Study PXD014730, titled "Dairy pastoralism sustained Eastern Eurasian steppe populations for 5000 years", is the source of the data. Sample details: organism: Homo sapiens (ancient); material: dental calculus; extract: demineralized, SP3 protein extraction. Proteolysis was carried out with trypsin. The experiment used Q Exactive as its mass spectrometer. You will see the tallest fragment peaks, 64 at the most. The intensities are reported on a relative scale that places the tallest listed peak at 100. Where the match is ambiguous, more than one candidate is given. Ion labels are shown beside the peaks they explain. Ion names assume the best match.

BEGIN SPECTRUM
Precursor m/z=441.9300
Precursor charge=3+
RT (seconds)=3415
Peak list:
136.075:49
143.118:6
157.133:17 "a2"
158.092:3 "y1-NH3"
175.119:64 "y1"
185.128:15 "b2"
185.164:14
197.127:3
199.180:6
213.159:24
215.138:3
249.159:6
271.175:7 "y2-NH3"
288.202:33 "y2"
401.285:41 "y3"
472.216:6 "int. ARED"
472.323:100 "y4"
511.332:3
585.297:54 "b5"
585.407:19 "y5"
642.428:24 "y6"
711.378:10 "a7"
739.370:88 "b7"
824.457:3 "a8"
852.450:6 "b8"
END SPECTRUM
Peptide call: LAREDPGLALLR [99%]
Mods: none | Formula: C58H102N18O17 | Monoisotopic mass: 1322.7670 Da | Precursor mass error: +0.9 ppm | Precursor neutral mass: 1322.768 Da